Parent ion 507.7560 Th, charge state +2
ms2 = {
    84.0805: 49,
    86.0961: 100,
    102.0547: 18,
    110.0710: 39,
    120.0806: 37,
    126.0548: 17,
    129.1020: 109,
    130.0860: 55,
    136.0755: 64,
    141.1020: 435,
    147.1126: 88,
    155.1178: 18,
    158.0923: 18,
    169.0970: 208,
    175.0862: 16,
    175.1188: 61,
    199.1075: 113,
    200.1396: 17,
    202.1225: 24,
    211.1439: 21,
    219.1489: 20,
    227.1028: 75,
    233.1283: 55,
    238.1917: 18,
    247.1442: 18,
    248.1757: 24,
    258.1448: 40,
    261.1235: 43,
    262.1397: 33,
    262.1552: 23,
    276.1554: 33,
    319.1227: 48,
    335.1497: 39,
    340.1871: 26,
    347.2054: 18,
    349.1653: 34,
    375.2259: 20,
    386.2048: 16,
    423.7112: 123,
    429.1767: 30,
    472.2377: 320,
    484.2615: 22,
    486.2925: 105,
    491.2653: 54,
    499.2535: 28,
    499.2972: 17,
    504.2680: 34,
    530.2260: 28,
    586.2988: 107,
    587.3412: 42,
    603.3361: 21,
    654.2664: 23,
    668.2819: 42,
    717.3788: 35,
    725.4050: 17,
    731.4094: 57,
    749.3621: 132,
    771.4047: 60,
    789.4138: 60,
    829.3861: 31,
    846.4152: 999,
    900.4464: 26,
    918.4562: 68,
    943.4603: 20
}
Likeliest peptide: APPYYTFR, very high
Chemical formula: C50H67N11O12 | Precursor error: +0.4 ppm | Explained intensity: 58% | Backbone bonds with an ion: 5 of 7 | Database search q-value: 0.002 | Order not fixed by the main ion series: Y5-F7
Identified fragments: 846.4152: y6; 141.1020: a2; 472.2377: y7 2+; 169.0970: b2; 749.3621: y5; 423.7112: y6 2+; 586.2988: y4; 136.0755: immonium Y; 175.1188: y1; 233.1283: PY-CO internal; 261.1235: PY internal; 120.0806: immonium F; 829.3861: y6-NH3; 943.4603: y7; 158.0923: y1-NH3

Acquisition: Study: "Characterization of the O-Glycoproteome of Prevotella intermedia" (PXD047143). The biological material was derived from Prevotella intermedia ATCC 25611 = DSM 20706. Experimental condition: strain: ATCC 25611. Peptides were produced with trypsin as the protease. The data come from Orbitrap Fusion Lumos.